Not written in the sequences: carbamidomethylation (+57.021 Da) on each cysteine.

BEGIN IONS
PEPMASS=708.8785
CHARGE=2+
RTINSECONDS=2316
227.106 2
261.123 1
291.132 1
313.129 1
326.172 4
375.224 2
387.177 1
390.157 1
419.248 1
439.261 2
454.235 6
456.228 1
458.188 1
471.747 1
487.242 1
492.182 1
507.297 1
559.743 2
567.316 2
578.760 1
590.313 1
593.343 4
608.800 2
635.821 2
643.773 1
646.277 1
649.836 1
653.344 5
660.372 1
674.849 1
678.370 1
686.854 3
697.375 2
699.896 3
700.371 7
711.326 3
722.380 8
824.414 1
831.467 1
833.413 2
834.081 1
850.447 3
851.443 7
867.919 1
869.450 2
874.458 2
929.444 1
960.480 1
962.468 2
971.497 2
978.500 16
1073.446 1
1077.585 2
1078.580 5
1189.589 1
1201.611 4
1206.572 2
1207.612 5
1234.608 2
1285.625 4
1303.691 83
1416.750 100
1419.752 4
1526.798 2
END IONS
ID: IPEVQQEFASLR
Conf.: 90%
Modifications: none
Calculated monoisotopic mass: 1415.7409 Da
Protein match: Ferritin (SAMN05444388_109126, A0A1M5S586)
Organism: Flavobacterium johnsoniae
Precursor neutral mass: 1415.742 Da
Order not fixed by the main ion series: I1-E3, A9-R12
Fragment matches: {"b4": 439.26, "b5": 567.32, "y5": 593.34, "precursor-NH3++": 700.37, "y6": 722.38, "b7": 824.41, "y7-NH3": 833.41, "y7": 850.45, "y8-H2O": 960.48, "b8": 971.50, "y8": 978.50, "y9": 1077.59, "y10-NH3": 1189.59, "precursor": 1416.75}

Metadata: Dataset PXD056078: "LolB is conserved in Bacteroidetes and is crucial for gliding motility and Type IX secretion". The sample analysed here came from Flavobacterium johnsoniae. The digesting enzyme was trypsin. Instrument of acquisition: timsTOF Pro.